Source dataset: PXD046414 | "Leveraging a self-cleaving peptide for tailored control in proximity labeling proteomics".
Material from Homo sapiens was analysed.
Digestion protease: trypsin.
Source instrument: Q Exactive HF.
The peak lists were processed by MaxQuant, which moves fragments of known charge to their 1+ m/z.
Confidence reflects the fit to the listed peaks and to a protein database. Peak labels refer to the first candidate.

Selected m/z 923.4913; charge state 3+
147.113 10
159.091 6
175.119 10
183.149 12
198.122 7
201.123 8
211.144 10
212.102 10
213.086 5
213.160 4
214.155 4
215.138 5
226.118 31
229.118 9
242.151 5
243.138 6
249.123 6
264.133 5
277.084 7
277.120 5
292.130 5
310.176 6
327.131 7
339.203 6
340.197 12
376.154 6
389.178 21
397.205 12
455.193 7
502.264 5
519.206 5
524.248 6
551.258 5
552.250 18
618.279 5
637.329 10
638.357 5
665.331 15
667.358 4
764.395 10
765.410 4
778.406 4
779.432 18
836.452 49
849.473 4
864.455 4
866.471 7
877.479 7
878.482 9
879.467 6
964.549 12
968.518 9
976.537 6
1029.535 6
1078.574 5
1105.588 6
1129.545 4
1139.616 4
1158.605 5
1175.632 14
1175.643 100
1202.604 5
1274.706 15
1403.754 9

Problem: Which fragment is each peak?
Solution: 147.11 -> y1 +K; 310.18 -> y2 +Y; 397.21 -> y3 +S; 638.36 -> y5 +QL; 836.45 -> y7 +PT; 964.55 -> y8 +K; 1078.57 -> y9 +N; 1175.64 -> y10 +P; 1274.71 -> y11 +V; 1403.75 -> y12 +E; 211.14 -> b2 +LP; 339.20 -> b3 +Q; 502.26 -> b4 +Y; 665.33 -> b5 +Y; 778.41 -> b6 +I; 877.48 -> b7 +V; 976.54 -> b8 +V; 1105.59 -> b9 +E; 1158.61 -> y10-NH3; 183.15 -> a2; 637.33 -> a5; 198.12 -> int(PQ-CO); 201.12 -> int(LS); 212.10 -> int(PN); 213.16 -> int(IV); 214.16 -> int(QL-CO); 226.12 -> int(PQ); 229.12 -> int(VE); 242.15 -> int(QL); 264.13 -> int(QY-CO); 277.08 -> int(EM(+15.99)); 292.13 -> int(QY); 327.13 -> int(YY); 340.20 -> int(PNK); 376.15 -> int(VEM(+15.99)); 389.18 -> int(PQY); 455.19 -> int(QYY); 764.40 -> int(PQYYIV)

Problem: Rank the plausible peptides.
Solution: LPQYYIVVEM(+15.99)LEVPNKPTQLSYK 99%

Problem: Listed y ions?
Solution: y1, y2, y3, y5, y7, y8, y9, y10, y11 and y12.

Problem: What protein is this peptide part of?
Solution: Mediator of RNA polymerase II transcription subunit 14 (MED14, O60244), residues 545 to 567.

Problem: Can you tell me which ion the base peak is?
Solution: The peak at m/z 1175.643 belongs to y10, i.e. the last 10 residues (PNKPTQLSYK), charge 1+.